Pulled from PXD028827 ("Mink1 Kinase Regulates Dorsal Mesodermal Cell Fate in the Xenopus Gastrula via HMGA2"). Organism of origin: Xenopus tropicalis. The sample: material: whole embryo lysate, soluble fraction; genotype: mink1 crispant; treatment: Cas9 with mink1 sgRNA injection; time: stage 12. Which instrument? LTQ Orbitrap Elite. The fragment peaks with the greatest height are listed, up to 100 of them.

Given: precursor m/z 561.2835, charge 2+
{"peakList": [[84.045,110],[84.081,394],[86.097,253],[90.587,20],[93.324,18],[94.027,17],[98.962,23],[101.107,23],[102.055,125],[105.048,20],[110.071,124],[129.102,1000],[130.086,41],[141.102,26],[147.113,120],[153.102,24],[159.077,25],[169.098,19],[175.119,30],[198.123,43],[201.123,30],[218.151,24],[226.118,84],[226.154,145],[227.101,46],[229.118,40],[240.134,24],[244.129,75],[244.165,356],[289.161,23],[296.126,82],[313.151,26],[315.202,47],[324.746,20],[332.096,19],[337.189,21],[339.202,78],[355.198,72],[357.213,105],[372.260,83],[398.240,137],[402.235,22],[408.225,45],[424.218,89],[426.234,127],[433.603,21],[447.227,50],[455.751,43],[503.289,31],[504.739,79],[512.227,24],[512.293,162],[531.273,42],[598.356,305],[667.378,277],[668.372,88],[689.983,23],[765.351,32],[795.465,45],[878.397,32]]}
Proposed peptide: LDKS(ph)PEKPK
Probability correct: 99%
Other candidates: none close
Modified residues: phosphorylation on S4
Theoretical neutral mass: 1120.5529 Da
Matched intensity: 81%
Bond coverage: 7 of 8
Measured neutral mass: 1120.552 Da
Order taken from the database: P5-E6
Fragment annotation:
147.113	y1
244.165	y2
372.260	y3
598.356	y5
765.351	y6
447.227	y7++
504.739	y8++
229.118	b2
357.213	b3
878.397	b7
129.102	y1-H2O
130.086	y1-NH3
226.154	y2-H2O
667.378	y6-H3PO4
795.465	y7-H3PO4
398.240	y7-H3PO4++
455.751	y8-H3PO4++
339.202	b3-H2O
426.234	b4-H3PO4
201.123	a2
512.293	precursor-H3PO4++
227.101	internal PE
244.129	internal DK
337.189	internal PEK-H2O
355.198	internal PEK
84.045	imm(E-H2O)
84.081	imm(K-NH3)
86.097	imm(L/I)
101.107	imm(K)
102.055	imm(E)
668.372	y6-H3PO4 M+1